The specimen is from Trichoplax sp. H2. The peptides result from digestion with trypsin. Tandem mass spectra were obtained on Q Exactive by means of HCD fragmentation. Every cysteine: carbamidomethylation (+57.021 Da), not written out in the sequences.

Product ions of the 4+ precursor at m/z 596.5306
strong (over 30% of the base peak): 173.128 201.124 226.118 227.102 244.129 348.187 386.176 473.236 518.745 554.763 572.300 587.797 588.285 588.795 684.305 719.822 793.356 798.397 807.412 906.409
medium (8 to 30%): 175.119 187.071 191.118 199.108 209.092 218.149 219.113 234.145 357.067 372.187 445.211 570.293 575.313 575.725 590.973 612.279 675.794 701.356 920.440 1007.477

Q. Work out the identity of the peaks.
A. 173.128: a2; 191.118: int FA-CO; 199.108: int PE-CO; 201.124: b2; 209.092: int PE-H2O; 219.113: int FA; 226.118: int QP; 227.102: int PE; 234.145: y2; 244.129: int DK; 348.187: y3; 372.187: int DKQ; 445.211: int PEFA; 473.236: b8²⁺; 554.763: y10²⁺; 572.300: b5; 612.279: y11²⁺; 675.794: y13-NH3²⁺; 684.305: y13²⁺; 701.356: y6-NH3; 719.822: y14²⁺; 793.356: y15²⁺; 798.397: b7; 906.409: y17²⁺; 920.440: y8; 1007.477: y9

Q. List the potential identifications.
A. VTDKQPEFAGSDTSSDQNKNSK
Chance of being right: 0.99
Not ruled out: none in contention

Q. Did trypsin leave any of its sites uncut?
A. 2 skipped, after K4 and K19.

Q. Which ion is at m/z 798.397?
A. At m/z 798.397: b7, corresponding to the first 7 residues (VTDKQPE), charge 1+.

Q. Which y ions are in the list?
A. y2, y3, y8, y9, y10, y11, y13, y14, y15 and y17.

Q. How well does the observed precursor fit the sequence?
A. Since the calculated m/z is 596.5307, the error works out to -0.1 ppm.